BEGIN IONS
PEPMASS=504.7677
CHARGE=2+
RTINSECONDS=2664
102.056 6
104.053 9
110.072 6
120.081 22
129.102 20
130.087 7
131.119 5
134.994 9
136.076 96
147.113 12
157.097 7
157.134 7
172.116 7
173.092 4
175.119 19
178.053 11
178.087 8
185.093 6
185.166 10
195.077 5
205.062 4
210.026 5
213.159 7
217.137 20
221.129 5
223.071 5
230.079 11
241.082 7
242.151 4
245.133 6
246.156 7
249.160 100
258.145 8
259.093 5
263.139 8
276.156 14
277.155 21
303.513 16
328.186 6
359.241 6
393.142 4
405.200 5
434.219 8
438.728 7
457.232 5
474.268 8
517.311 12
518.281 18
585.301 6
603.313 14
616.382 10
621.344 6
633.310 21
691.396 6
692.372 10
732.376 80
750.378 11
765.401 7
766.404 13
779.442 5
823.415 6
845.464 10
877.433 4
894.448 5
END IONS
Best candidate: YIVDLEEK (99%)
Modifications: none; Intensity explained: 56%; Bonds covered: 7 of 7; Observed mass: 1007.521 Da; Order taken from the database: none
Fragment ions: {"102.056": "Imm-E", "129.102": "y1-H2O", "130.087": "y1-NH3", "136.076": "Imm-Y", "147.113": "y1", "185.166": "internal-IV-CO", "213.159": "internal-IV", "241.082": "internal-EE-H2O", "249.160": "a2", "258.145": "y2-H2O", "259.093": "internal-EE", "276.156": "y2", "277.155": "b2", "328.186": "internal-IVD", "405.200": "y3", "457.232": "internal-VDLE", "518.281": "y4", "633.310": "y5", "732.376": "y6", "845.464": "y7"}

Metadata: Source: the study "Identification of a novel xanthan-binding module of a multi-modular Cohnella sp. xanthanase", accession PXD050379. Sample organism: Cohnella sp. Sample details: strain: 56 VKM B-36720; genome: JAZDQE000000000; material: culture supernatant (secretome); extract: in-gel tryptic digest. Digestion enzyme: trypsin. The instrument in this experiment was Q Exactive HF; ions were fragmented by HCD.